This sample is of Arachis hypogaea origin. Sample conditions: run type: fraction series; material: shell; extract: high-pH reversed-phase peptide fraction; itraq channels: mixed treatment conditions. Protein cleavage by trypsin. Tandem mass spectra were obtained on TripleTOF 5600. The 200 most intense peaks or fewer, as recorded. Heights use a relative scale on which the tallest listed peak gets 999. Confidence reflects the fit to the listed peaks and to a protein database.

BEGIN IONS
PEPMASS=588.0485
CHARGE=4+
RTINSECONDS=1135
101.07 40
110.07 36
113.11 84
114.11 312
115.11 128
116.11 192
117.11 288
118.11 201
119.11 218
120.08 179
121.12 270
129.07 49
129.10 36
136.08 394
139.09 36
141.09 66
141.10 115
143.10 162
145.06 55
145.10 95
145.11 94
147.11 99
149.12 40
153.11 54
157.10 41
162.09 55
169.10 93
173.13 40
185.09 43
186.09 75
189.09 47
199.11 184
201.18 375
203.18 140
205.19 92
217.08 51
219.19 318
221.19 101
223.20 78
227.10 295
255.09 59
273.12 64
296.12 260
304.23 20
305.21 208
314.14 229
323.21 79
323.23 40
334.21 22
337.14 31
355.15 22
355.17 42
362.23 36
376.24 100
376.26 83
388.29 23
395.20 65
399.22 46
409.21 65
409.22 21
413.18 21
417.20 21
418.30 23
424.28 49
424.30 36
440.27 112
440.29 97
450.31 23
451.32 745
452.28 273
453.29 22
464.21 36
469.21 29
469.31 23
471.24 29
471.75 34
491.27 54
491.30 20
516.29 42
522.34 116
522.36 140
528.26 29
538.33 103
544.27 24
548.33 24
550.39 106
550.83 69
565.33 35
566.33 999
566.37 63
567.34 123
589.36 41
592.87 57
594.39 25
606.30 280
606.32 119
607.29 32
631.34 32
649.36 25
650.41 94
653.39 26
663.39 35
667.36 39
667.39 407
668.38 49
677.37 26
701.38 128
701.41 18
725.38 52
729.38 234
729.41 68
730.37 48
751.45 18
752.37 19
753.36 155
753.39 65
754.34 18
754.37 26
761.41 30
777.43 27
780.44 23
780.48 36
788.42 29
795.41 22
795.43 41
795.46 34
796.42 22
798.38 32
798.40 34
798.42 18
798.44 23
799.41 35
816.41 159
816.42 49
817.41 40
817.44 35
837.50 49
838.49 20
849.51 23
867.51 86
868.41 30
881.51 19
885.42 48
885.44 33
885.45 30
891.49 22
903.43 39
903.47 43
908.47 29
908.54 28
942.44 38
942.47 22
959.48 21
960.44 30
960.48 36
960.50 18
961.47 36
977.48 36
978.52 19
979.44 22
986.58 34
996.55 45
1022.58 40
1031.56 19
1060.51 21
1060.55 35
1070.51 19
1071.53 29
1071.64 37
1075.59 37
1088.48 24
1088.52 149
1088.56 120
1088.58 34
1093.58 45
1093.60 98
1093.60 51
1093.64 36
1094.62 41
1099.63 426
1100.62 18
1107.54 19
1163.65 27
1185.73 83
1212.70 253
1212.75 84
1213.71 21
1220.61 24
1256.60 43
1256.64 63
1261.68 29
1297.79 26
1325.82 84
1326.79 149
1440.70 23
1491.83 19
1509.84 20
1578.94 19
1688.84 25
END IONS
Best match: [iTRAQ8plex]-FNYSSGQPAPESITDK[iTRAQ8plex] [confident]
Modified residues: an iTRAQ 8-plex tag on the N-terminus and an iTRAQ 8-plex tag on K16
Calculated mass: 2348.2110 Da
Precursor error: -19.6 ppm
Intensity explained: 43%
Bonds covered: 13 of 15
Stretches of unproven order: P8-A9, T14-D15
What each peak is: 101.07 Imm-Q, 113.11 reporter ion, 114.11 reporter ion, 115.11 reporter ion, 116.11 reporter ion, 117.11 reporter ion, 118.11 reporter ion, 119.11 reporter ion, 121.12 reporter ion, 136.08 Imm-Y, 273.12 int. SGQ, 296.12 int. PES-H2O, 305.21 tag ion, 314.14 int. PES, 334.21 y3²⁺, 417.20 int. SITD, 424.28 a1, 451.32 y1, 452.28 b1, 528.26 int. PESIT, 538.33 a2, 548.33 b2-H2O, 566.33 b2, 631.34 y9²⁺, 649.36 y3-H2O, 667.39 y3, 668.38 y3 M+1, 701.38 a3, 729.38 b3, 780.48 y4, 788.42 a4, 798.40 b4-H2O, 799.41 b4-NH3, 816.42 b4, 849.51 y5-H2O, 867.51 y5, 885.42 b5-H2O, 903.47 b5, 942.44 b6-H2O, 960.48 b6, 978.52 y6-H2O, 996.55 y6, 1060.55 a7, 1070.51 b7-H2O, 1071.53 b7-NH3, 1075.59 y7-H2O, 1088.52 b7, 1093.60 y7, 1094.62 y7 M+1, 1256.64 b9, 1261.68 y9